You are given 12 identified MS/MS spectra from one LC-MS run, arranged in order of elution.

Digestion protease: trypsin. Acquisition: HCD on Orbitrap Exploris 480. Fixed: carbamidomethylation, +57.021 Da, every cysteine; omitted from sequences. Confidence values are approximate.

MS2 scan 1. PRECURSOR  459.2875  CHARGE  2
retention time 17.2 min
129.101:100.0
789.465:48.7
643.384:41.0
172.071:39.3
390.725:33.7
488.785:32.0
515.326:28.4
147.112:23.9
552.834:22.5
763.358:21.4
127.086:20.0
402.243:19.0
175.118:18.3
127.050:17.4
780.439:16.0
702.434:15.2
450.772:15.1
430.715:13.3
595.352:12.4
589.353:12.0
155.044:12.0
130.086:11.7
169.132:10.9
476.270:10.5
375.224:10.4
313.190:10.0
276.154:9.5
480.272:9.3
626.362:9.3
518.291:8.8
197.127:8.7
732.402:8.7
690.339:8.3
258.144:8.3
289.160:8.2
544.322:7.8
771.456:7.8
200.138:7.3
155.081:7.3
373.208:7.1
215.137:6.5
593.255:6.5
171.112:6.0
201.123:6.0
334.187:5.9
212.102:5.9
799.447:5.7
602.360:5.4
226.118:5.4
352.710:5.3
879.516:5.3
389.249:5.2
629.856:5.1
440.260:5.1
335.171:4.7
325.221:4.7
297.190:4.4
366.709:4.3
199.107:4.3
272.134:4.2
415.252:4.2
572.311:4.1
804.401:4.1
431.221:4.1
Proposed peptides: {"KSILTVEK": "99%"}
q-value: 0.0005
Peak labels: 129.101: y1-H2O | 130.086: y1-NH3 | 147.112: y1 | 199.107: b2-NH3 | 258.144: y2-H2O | 276.154: y2 | 375.224: y3 | 415.252: internal SILT | 450.772: p-NH3²⁺ | 476.270: y4 | 589.353: y5 | 702.434: y6 | 771.456: b7 | 789.465: y7

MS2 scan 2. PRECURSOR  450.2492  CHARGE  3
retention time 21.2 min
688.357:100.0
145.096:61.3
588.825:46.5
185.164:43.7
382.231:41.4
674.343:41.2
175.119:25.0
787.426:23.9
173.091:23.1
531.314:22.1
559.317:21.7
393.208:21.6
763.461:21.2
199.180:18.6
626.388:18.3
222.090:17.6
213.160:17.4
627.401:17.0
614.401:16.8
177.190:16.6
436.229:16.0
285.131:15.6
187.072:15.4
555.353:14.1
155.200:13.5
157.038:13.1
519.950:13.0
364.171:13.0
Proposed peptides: {"TADAAGVHAVIAPR": "90%"}
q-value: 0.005
Peak labels: 145.096: a2 | 173.091: b2 | 175.119: y1 | 382.231: y7²⁺ | 531.314: y11²⁺ | 555.353: y5 | 588.825: y12²⁺ | 626.388: y6 | 763.461: y7

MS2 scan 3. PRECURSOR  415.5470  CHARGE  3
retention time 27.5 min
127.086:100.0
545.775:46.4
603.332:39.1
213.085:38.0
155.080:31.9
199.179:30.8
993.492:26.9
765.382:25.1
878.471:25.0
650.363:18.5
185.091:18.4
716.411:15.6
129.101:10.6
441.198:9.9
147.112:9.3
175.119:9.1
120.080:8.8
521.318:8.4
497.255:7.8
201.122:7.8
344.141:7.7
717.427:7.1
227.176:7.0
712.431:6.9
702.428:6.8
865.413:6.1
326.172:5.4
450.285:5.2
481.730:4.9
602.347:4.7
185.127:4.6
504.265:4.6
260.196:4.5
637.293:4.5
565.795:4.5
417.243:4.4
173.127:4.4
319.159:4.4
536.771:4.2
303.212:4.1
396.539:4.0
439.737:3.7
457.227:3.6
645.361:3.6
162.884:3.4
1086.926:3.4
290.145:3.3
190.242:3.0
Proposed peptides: {"GPPDLDEAFRK": "99%"}
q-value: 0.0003
Peak labels: 120.080: imm. F | 127.086: a2 | 129.101: y1-H2O | 147.112: y1 | 155.080: b2 | 185.091: internal PD-CO | 213.085: internal PD | 303.212: y2 | 326.172: internal PDL | 344.141: internal DLD | 396.539: y10³⁺ | 439.737: y7²⁺ | 441.198: internal PDLD | 450.285: y3 | 497.255: y8²⁺ | 521.318: y4 | 536.771: y9-H2O²⁺ | 545.775: y9²⁺ | 650.363: y5 | 765.382: y6 | 878.471: y7 | 993.492: y8

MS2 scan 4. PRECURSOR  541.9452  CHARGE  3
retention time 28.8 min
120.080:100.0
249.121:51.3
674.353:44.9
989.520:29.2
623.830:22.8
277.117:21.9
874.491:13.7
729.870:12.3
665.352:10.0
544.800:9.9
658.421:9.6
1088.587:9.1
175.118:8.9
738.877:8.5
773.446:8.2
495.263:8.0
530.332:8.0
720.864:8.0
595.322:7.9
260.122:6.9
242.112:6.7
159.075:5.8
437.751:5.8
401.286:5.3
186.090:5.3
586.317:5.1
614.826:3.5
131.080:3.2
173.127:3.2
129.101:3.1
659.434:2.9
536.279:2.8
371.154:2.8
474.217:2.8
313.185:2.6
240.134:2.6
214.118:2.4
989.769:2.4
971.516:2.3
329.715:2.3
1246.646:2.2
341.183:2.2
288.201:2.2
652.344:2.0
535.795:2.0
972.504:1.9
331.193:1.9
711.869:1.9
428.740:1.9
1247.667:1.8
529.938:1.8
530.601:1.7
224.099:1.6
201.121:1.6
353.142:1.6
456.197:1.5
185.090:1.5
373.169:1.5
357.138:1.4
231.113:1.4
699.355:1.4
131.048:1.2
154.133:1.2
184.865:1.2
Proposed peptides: {"FETGTVDTDKELLR": "99%"}
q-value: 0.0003
Peak labels: 120.080: imm. F | 131.080: internal TG-CO | 159.075: internal TG | 173.127: internal TV-CO | 175.118: y1 | 201.121: internal TV | 242.112: internal TGT-H2O | 249.121: a2 | 260.122: internal TGT | 277.117: b2 | 288.201: y2 | 329.715: y5²⁺ | 373.169: internal DKE | 401.286: y3 | 428.740: y7-H2O²⁺ | 437.751: y7²⁺ | 474.217: internal TDKE | 495.263: y8²⁺ | 530.332: y4 | 535.795: y9-H2O²⁺ | 536.279: y9-NH3²⁺ | 544.800: y9²⁺ | 586.317: y10-H2O²⁺ | 595.322: y10²⁺ | 614.826: y11-H2O²⁺ | 623.830: y11²⁺ | 658.421: y5 | 665.352: y12-H2O²⁺ | 674.353: y12²⁺ | 729.870: y13-H2O²⁺ | 738.877: y13²⁺ | 773.446: y6 | 874.491: y7 | 971.516: y8-H2O | 972.504: y8-NH3 | 989.520: y8 | 1088.587: y9 | 1246.646: y11

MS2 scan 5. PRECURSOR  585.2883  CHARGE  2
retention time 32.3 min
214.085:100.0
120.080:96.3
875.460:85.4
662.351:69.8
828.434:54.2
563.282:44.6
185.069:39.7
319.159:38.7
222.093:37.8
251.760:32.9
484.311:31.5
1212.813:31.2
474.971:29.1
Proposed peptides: {"FM(+15.99)NVVMLDGK": "90%"}
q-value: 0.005
Peak labels: 120.080: imm. F | 319.159: y3 | 563.282: y5 | 662.351: y6 | 875.460: y8

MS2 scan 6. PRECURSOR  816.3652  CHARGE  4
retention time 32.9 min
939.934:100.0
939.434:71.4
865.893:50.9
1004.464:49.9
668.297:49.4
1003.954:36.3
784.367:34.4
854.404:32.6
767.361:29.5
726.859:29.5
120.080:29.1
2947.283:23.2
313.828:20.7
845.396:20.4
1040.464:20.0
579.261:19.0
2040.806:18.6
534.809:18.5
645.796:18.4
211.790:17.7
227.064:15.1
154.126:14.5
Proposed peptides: {"RPPDSDVSSEDAEFYDGDHGLKDLESPER": "90%"}
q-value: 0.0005
Peak labels: 120.080: imm. F | 668.297: b6 | 726.859: y13²⁺ | 767.361: b7 | 784.367: y14²⁺ | 845.396: y7 | 854.404: b8 | 865.893: y15²⁺ | 939.434: y16²⁺ | 939.934: y16²⁺+i | 1003.954: y17²⁺ | 1004.464: y17²⁺+i

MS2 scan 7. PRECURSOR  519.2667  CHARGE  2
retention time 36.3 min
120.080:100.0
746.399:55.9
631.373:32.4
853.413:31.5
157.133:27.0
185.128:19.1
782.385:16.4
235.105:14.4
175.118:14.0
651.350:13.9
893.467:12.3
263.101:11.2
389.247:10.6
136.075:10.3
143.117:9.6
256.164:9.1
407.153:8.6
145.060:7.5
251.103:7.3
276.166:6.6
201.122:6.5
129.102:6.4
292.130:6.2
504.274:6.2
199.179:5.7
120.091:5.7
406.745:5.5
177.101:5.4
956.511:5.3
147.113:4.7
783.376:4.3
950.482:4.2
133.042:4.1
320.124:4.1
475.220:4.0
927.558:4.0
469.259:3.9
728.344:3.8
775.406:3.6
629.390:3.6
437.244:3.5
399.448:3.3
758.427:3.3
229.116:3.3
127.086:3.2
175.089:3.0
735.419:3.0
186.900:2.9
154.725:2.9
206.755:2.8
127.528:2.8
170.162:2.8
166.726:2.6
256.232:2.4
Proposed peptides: {"SGFDLELTR": "99%"}
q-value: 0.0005
Peak labels: 120.080: imm. F | 145.060: b2 | 175.118: y1 | 201.122: internal DL-CO | 229.116: internal DL | 235.105: internal FD-CO | 263.101: internal FD | 276.166: y2 | 292.130: b3 | 320.124: internal GFD | 389.247: y3 | 407.153: b4 | 631.373: y5 | 746.399: y6 | 893.467: y7 | 950.482: y8

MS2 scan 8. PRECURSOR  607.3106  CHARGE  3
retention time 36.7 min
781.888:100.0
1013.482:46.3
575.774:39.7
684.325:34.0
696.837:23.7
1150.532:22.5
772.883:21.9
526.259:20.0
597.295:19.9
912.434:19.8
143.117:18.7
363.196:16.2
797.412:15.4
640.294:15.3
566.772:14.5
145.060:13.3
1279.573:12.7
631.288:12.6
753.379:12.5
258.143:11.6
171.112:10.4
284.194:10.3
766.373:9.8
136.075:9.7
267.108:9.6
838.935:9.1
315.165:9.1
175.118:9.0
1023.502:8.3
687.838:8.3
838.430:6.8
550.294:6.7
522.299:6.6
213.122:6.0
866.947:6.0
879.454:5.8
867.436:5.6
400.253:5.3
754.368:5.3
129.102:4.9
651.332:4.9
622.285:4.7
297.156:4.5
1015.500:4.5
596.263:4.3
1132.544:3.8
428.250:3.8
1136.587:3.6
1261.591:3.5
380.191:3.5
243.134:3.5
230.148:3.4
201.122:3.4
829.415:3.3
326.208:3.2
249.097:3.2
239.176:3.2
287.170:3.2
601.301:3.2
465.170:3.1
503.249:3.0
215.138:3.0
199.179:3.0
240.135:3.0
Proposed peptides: {"SGIGLIEHTDLSAYSTR": "99%"}
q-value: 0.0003
Peak labels: 136.075: imm. Y | 143.117: internal GI-CO | 145.060: b2 | 171.112: internal GI | 175.118: y1 | 201.122: internal LS | 215.138: internal IE-CO | 230.148: a3 | 240.135: b3-H2O | 243.134: internal IE | 249.097: internal EH-H2O | 258.143: b3 | 267.108: internal EH | 284.194: internal IGL | 287.170: a4 | 297.156: b4-H2O | 315.165: b4 | 363.196: y3 | 380.191: internal IEH | 400.253: a5 | 428.250: b5 | 503.249: b10-H2O²⁺ | 526.259: y4 | 566.772: y10-H2O²⁺ | 575.774: y10²⁺ | 597.295: y5 | 601.301: p-H2O³⁺ | 631.288: y11-H2O²⁺ | 640.294: y11²⁺ | 684.325: y6 | 687.838: y12-H2O²⁺ | 696.837: y12²⁺ | 753.379: y13²⁺ | 772.883: b15²⁺ | 781.888: y14²⁺ | 797.412: y7 | 838.430: y15²⁺ | 838.935: y15²⁺+i | 866.947: y16²⁺ | 912.434: y8 | 1013.482: y9 | 1023.502: b10 | 1136.587: b11 | 1150.532: y10 | 1279.573: y11

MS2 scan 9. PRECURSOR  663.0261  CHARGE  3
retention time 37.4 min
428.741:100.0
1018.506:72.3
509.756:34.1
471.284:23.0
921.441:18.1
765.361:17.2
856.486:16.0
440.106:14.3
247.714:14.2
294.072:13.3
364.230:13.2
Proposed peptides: {"LLHIHQNIPGVMMEINK": "90%"}
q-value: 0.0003
Peak labels: 364.230: b3 | 428.741: b7²⁺ | 509.756: y9²⁺ | 765.361: y6 | 856.486: b7 | 921.441: y8 | 1018.506: y9

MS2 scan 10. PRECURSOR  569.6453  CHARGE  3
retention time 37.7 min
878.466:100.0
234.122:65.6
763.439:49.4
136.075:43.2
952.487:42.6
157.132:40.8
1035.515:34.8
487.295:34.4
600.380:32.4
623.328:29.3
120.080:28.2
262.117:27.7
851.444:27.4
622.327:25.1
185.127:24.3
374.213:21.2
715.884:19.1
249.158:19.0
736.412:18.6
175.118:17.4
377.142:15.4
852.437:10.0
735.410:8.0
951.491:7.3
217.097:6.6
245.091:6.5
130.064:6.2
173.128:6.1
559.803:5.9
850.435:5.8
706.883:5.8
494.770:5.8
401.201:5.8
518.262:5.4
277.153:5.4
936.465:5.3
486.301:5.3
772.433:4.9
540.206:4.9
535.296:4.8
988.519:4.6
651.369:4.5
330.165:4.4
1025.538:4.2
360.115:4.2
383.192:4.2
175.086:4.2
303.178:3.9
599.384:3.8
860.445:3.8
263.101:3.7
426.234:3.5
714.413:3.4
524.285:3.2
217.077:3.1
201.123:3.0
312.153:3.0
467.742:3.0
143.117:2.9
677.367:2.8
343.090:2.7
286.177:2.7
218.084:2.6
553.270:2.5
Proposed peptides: {"YLESILHHDIPLTR": "99%"}
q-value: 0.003
Peak labels: 136.075: imm. Y | 175.118: y1 | 249.158: a2 | 277.153: b2 | 312.153: internal LES-H2O | 330.165: internal LES | 426.234: y7²⁺ | 486.301: y4 | 494.770: y8²⁺ | 599.384: y5 | 651.369: y11²⁺ | 706.883: y12-H2O²⁺ | 714.413: y6 | 715.884: y12²⁺ | 763.439: y13-H2O²⁺ | 772.433: y13²⁺ | 988.519: y8
Apparently also in the isolation window: ALTDISFNVR (2+), giving 185.127: b2 | 401.201: b4 | 535.296: y4 | 622.327: y5 | 735.410: y6 | 850.435: y7

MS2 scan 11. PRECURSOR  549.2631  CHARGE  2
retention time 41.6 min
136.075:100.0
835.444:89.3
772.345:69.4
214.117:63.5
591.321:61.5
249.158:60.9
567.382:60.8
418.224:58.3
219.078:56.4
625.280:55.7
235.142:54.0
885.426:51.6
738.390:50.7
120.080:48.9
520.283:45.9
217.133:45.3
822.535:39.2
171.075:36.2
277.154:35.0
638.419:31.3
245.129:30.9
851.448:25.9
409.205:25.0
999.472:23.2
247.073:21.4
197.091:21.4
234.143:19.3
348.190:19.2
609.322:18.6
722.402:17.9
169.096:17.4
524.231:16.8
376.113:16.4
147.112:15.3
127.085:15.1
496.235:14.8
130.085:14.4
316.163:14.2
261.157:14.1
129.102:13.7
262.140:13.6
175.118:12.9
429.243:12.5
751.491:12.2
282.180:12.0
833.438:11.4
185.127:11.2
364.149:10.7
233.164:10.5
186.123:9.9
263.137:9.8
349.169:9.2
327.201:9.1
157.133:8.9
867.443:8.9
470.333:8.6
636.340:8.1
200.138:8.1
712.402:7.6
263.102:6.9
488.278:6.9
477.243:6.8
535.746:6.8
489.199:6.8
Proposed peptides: {"DMELLFDSK": "99%"}
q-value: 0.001
Peak labels: 120.080: imm. F | 129.102: y1-H2O | 130.085: y1-NH3 | 147.112: y1 | 219.078: a2 | 234.143: y2 | 247.073: b2 | 349.169: y3 | 376.113: b3 | 489.199: b4 | 496.235: y4 | 609.322: y5 | 722.402: y6 | 833.438: y7-H2O | 851.448: y7
Apparently also in the isolation window: VNLFTDFDK (2+), giving 214.117: b2 | 262.140: y2 | 327.201: b3 | 409.205: y3 | 524.231: y4 | 625.280: y5 | 772.345: y6 | 885.426: y7 | 999.472: y8

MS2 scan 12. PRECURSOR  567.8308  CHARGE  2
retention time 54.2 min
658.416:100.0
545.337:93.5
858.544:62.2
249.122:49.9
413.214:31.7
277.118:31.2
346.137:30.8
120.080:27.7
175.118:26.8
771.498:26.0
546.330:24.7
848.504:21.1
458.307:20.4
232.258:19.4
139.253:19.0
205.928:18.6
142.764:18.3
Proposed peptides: {"EFSLLSVLAR": "99%"}
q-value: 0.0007
Peak labels: 120.080: imm. F | 175.118: y1 | 249.122: a2 | 277.118: b2 | 346.137: b3-H2O | 458.307: y4 | 545.337: y5 | 658.416: y6 | 771.498: y7 | 858.544: y8